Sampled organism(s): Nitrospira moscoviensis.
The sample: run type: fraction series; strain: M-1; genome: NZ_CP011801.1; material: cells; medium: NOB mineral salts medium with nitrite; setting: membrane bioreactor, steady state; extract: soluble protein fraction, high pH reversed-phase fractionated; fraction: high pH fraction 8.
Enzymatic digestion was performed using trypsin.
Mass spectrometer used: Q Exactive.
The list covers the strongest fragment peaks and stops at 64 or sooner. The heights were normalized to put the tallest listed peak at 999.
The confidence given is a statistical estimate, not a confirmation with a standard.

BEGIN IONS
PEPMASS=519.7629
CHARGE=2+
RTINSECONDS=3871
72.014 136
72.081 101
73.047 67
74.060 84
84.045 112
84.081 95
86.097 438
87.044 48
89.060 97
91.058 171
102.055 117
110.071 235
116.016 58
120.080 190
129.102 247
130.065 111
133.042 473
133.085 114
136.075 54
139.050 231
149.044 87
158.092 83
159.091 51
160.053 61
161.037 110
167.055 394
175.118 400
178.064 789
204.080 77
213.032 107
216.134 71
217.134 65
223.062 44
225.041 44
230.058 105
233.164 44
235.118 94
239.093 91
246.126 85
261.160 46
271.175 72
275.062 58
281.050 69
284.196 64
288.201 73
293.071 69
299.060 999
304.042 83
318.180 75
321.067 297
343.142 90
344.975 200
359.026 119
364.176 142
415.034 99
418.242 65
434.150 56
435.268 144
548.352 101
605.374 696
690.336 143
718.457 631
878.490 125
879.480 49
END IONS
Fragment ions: 86.097 Imm-L/I; 120.080 Imm-F; 133.042 a1; 158.092 y1-NH3; 175.118 y1; 271.175 y2-NH3; 284.196 int. LGL; 288.201 y2; 293.071 a2; 318.180 int. GLF; 321.067 b2; 418.242 y3-NH3; 434.150 b3; 435.268 y3; 548.352 y4; 605.374 y5; 718.457 y6; 878.490 y7
Assignment: C[+57.0215]C[+57.0215]LGLFLR (confident, 99%)
Modifications: carbamidomethylation on C1 and carbamidomethylation on C2
Elemental formula: C45H75N13O11S2
Theoretical neutral mass: 1037.5150 Da
Mass error: -3.7 ppm
Source protein: NmrA-like family domain-containing protein 1 (NMRAL, A0A0K2GHQ7)
Taxon: Nitrospira moscoviensis
Measured neutral mass: 1037.511 Da